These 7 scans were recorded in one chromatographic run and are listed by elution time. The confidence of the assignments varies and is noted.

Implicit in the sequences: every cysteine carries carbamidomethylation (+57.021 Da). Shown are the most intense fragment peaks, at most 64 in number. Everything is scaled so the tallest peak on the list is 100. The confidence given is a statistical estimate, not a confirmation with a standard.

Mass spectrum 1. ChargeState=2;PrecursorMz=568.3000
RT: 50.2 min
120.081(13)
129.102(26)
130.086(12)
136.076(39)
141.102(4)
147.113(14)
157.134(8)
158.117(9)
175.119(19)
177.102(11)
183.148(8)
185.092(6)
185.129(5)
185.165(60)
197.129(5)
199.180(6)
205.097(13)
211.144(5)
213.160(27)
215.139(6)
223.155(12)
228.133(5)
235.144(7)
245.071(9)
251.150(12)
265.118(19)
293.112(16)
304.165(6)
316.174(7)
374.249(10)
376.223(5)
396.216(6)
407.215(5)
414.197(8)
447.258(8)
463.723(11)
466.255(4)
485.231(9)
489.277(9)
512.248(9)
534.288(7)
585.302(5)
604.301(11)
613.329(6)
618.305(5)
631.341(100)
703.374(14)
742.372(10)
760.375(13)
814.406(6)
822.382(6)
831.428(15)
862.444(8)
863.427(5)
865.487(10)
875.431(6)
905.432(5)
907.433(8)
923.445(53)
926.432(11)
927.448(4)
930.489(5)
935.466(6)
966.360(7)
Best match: LVYEPSTQAK, probability 99%
Backbone bonds with an ion: 6 of 9; Precursor neutral mass: 1134.585 Da
Assigned peaks:
129.102	y1-H2O+
130.086	y1-NH3+
136.076	imm Y
147.113	y1+
185.092	internal PS
185.165	a2+
213.160	b2+
265.118	internal YE-CO
293.112	internal YE
316.174	y6++
376.223	b3+
414.197	internal PSTQ
447.258	y4+
534.288	y5+
613.329	y6-H2O+
631.341	y6+
742.372	y7-H2O+
905.432	y8-H2O+
923.445	y8+

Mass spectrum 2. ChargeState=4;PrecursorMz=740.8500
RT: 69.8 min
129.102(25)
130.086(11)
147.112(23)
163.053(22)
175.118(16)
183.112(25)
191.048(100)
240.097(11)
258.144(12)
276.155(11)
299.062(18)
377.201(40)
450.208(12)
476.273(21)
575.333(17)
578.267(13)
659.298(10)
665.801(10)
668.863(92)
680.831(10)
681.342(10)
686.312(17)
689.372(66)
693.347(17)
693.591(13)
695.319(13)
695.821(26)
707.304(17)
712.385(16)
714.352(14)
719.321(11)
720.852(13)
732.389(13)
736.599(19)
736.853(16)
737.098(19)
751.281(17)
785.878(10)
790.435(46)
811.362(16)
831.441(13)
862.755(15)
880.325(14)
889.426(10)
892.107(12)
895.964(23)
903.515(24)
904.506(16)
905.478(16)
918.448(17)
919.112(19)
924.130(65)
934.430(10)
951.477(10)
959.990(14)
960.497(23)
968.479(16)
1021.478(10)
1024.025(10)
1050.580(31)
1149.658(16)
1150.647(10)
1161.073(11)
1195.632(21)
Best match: [Carbamyl]-M[Oxidation]PSHQGAEQQQQQHHVFISQVVTEK, probability 90%
Backbone bonds with an ion: 13 of 24; Precursor neutral mass: 2959.371 Da
Assigned peaks:
129.102	y1-H2O+
130.086	y1-NH3+
147.112	y1+
163.053	a1+
191.048	b1+
258.144	y2-H2O+
276.155	y2+
377.201	y3+
450.208	internal PSHQ
476.273	y4+
575.333	y5+
578.267	internal PSHQGA
693.347	y24++++
693.591	y24++++ isotope
712.385	y12++
736.599	parent-NH3++++
736.853	parent-NH3++++ isotope
737.098	parent-NH3++++ 2nd isotope
751.281	b7-NH3+
790.435	y7+
831.441	y14-H2O++
862.755	y22+++
880.325	b8-NH3+
895.964	y15-NH3++
903.515	y8+
924.130	y24+++
959.990	y16-NH3++
960.497	y16-NH3++ isotope
1024.025	y17-NH3++
1050.580	y9+
1149.658	y10+
1161.073	y20++

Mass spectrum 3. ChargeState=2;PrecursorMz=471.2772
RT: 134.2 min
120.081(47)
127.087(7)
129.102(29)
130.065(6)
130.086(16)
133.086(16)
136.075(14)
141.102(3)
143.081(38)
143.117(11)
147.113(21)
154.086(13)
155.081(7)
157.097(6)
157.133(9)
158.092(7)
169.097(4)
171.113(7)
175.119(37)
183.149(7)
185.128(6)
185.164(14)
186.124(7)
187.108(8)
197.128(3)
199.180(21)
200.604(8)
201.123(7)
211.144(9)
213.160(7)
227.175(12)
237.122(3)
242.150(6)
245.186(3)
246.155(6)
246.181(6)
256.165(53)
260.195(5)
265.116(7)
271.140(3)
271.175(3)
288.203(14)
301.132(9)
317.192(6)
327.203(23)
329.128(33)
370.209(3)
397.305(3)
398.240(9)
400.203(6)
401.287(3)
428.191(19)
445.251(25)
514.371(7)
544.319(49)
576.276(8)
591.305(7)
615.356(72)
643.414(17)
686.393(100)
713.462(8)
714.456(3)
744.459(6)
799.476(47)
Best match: [Carbamyl]-VLAAVQAAR, probability 99%
Backbone bonds with an ion: 8 of 8; Precursor neutral mass: 940.540 Da
Assigned peaks:
143.081	b1+
143.117	internal AV-CO
157.133	internal LA-CO
158.092	y1-NH3+
171.113	internal AV
175.119	y1+
185.128	internal LA
242.150	internal AAV
246.155	y2+
256.165	b2+
271.140	internal QAA
317.192	y3+
327.203	b3+
370.209	internal AAVQ
398.240	b4+
445.251	y4+
544.319	y5+
615.356	y6+
686.393	y7+
799.476	y8+

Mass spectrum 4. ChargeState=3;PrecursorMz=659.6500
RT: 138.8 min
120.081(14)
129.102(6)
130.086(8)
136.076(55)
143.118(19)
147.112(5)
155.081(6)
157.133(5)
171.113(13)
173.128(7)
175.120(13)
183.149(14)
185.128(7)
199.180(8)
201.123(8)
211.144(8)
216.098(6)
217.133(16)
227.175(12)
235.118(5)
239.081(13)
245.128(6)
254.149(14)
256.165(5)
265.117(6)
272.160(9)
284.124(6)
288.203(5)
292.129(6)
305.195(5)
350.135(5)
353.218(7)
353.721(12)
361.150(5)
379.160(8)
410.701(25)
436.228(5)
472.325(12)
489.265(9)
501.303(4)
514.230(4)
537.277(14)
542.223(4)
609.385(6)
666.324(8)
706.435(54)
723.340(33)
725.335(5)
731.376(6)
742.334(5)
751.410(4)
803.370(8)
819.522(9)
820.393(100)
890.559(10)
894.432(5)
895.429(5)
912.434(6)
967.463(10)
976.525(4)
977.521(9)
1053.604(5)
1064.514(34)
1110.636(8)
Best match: AVTVYTNYPFPGETFNR at M+1, probability 65% / AVTVYTN[Deamidated]YPFPGETFNR, probability 25%
Precursor neutral mass: 1975.928 Da (M+1 peak)
Assigned peaks under the best match:
120.081	imm F
136.076	imm Y
143.118	a2+
155.081	internal PG
171.113	b2+
173.128	internal VT-CO
175.120	y1+
201.123	internal VT
216.098	internal TN
217.133	internal PF-CO
245.128	internal PF
254.149	b3-H2O+
265.117	internal YT
272.160	b3+
284.124	internal PGE
353.218	b4-H2O+
361.150	internal YTN-H2O
379.160	internal YTN
410.701	y7++
436.228	y3+
537.277	y4+
542.223	internal YTNY
666.324	y5+
723.340	y6+
731.376	b7-H2O+
803.370	y13++
820.393	y7+
894.432	b8-H2O+
895.429	b8-H2O+ isotope
967.463	y8+
1064.514	y9+

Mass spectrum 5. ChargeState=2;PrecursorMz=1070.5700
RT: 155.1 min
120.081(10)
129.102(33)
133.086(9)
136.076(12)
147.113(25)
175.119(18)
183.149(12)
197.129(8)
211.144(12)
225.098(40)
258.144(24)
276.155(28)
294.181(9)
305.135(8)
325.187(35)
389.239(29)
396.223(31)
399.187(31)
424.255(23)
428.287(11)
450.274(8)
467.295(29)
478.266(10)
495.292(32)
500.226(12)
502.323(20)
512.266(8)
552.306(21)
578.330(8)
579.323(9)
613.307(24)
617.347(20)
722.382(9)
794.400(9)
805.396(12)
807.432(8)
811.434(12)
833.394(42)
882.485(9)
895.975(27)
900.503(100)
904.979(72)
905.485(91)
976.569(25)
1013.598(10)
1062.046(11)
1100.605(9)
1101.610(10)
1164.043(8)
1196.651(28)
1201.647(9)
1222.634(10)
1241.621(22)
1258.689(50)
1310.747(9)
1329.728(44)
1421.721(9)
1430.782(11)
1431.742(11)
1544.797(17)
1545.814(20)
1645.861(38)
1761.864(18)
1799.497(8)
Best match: APLNVTNTAGTSLPSVDLLQ[Deamidated]K, probability 99%
Backbone bonds with an ion: 15 of 20; Precursor neutral mass: 2139.125 Da
Assigned peaks:
129.102	y1-H2O+
147.113	y1+
183.149	internal PL-CO
211.144	internal PL
258.144	y2-H2O+
276.155	y2+
325.187	internal PLN
389.239	y3+
396.223	b4+
399.187	internal PSVD
424.255	internal PLNV
467.295	a5+
478.266	b5-NH3+
495.292	b5+
502.323	y4+
578.330	b6-H2O+
617.347	y5+
794.400	b8-NH3+
811.434	b8+
900.503	y8+
1013.598	y9+
1100.605	y10+
1101.610	y10+ isotope
1201.647	y11+
1222.634	b13-H2O+
1258.689	y12+
1329.728	y13+
1430.782	y14+
1544.797	y15+
1545.814	y15+ isotope
1645.861	y16+

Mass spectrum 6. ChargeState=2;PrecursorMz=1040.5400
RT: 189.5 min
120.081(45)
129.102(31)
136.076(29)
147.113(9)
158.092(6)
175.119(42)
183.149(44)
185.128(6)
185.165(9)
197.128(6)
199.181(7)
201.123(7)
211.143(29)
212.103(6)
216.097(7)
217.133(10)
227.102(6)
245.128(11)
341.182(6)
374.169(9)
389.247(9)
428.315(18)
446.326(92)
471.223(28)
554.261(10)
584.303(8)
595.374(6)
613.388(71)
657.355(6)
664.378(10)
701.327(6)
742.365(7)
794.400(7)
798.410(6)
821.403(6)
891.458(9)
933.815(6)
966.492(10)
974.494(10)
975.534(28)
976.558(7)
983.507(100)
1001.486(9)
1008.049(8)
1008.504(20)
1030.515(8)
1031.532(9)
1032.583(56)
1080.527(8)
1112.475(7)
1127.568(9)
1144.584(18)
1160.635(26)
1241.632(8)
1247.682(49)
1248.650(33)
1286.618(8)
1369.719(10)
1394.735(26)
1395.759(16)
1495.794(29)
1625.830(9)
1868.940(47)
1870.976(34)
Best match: LPPFETFSQGPTLQFTLR at M+1, probability 90%
Backbone bonds with an ion: 10 of 17; Precursor neutral mass: 2079.065 Da (M+1 peak)
Assigned peaks:
120.081	imm F
158.092	y1-NH3+
175.119	y1+
183.149	a2+
211.143	b2+
216.097	internal SQ
217.133	internal PF-CO
245.128	internal PF
374.169	internal PFE
389.247	y3+
471.223	internal PPFE
584.303	b5+
664.378	y5+
974.494	y17-H2O++
983.507	y17++
1031.532	parent-NH3++
1032.583	y9+
1160.635	y10+
1247.682	y11+
1394.735	y12+
1495.794	y13+
1868.940	y16+

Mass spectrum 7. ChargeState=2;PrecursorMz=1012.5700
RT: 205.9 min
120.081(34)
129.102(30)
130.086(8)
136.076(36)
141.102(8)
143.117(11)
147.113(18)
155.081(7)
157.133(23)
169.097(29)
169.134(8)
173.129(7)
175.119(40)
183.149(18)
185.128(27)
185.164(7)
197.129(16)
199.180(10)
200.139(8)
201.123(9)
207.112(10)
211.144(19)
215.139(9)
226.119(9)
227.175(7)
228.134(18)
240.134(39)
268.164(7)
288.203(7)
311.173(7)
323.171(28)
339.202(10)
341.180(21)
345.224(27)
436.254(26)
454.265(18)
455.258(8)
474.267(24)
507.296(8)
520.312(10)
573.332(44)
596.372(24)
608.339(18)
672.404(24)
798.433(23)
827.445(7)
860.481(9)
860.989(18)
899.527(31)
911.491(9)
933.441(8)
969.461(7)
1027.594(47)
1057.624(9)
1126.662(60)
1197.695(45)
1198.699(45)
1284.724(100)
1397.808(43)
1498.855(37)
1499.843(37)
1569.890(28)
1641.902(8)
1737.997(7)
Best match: ALTPAATLSAVQNLVVEGLR at M+1, probability 90%
Backbone bonds with an ion: 16 of 19; Precursor neutral mass: 2023.125 Da (M+1 peak)
Assigned peaks:
141.102	internal PA-CO
157.133	a2+
169.097	internal PA
173.129	internal LS-CO
175.119	y1+
185.128	b2+
197.129	internal LT-H2O
200.139	internal VQ-CO
201.123	internal LS
215.139	internal LT
228.134	internal VQ
240.134	internal PAA
268.164	b3-H2O+
288.203	y2+
341.180	internal TPAA
345.224	y3+
436.254	b5-H2O+
454.265	b5+
455.258	internal VQNL
474.267	y4+
507.296	b6-H2O+
573.332	y5+
608.339	b7-H2O+
672.404	y6+
860.481	y17-H2O++
860.989	y17-NH3++
899.527	y8+
1027.594	y9+
1126.662	y10+
1197.695	y11+
1198.699	y11+ isotope
1284.724	y12+
1397.808	y13+
1498.855	y14+
1569.890	y15+
1737.997	y17+

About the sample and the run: The sample analysed here came from Homo sapiens. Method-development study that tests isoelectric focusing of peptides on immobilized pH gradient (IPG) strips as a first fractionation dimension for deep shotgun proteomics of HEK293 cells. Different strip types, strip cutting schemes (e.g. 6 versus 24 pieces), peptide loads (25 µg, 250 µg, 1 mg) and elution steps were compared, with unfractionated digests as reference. Recorded for this sample: run type: fraction series; strain: HEK293; material: cells; dose: 250 µg peptide; fraction: 05. The peptides come from proteins digested with trypsin. Note that fragmentation was by HCD.